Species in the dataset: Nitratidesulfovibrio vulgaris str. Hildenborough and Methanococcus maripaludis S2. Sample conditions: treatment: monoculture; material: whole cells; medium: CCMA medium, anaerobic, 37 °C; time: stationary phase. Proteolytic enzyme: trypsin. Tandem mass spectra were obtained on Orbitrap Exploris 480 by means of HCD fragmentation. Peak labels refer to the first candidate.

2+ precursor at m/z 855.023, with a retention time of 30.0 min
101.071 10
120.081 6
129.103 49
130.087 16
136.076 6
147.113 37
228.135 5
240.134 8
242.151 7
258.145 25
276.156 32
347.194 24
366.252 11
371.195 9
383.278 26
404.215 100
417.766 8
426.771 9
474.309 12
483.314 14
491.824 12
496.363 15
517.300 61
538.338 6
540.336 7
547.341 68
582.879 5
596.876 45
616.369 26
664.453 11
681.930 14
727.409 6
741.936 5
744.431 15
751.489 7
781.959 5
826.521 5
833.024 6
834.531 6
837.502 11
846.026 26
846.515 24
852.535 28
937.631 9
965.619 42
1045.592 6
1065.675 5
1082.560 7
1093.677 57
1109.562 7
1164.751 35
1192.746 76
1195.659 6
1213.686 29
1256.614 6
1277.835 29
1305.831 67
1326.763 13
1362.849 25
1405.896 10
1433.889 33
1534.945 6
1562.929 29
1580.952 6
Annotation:
- 101.071: imm. Q
- 129.103: y(1)-H2O
- 130.087: y(1)-NH3
- 147.113: y(1)
- 228.135: int QV
- 242.151: int IQ
- 258.145: y(2)-H2O
- 276.156: y(2)
- 347.194: y(3)
- 366.252: b(3)-NH3
- 371.195: int IGAE
- 383.278: b(3)
- 404.215: y(4)
- 417.766: b(8)-H2O 2+
- 426.771: b(8) 2+
- 474.309: b(9)-H2O 2+
- 483.314: b(9) 2+
- 496.363: b(4)
- 517.300: y(5)
- 538.338: b(10)-H2O 2+
- 547.341: b(10) 2+
- 596.876: b(11) 2+
- 616.369: y(6)
- 664.453: b(6)
- 681.930: b(13) 2+
- 741.936: y(14) 2+
- 744.431: y(7)
- 751.489: b(7)
- 846.026: precursor-H2O 2+
- 846.515: precursor-NH3 2+
- 852.535: b(8)
- 965.619: b(9)
- 1045.592: y(10)
- 1065.675: a(10)
- 1093.677: b(10)
- 1164.751: a(11)
- 1192.746: b(11)
- 1213.686: y(12)
- 1277.835: a(12)
- 1305.831: b(12)
- 1326.763: y(13)
- 1362.849: b(13)
- 1405.896: a(14)
- 1433.889: b(14)
- 1534.945: a(15)
- 1562.929: b(15)
Rank 1: LLRLPASTIQVIGAEK (confident)
PTMs: none; Theoretical neutral mass: 1708.0247 Da; Cleavages seen: 13 of 15; Protein: RNA 2'-O-methyl modification protein (NOP5/NOP56) (MMP0596, Q6LZM8); Residues: 276-291; Measured neutral mass: 1708.031 Da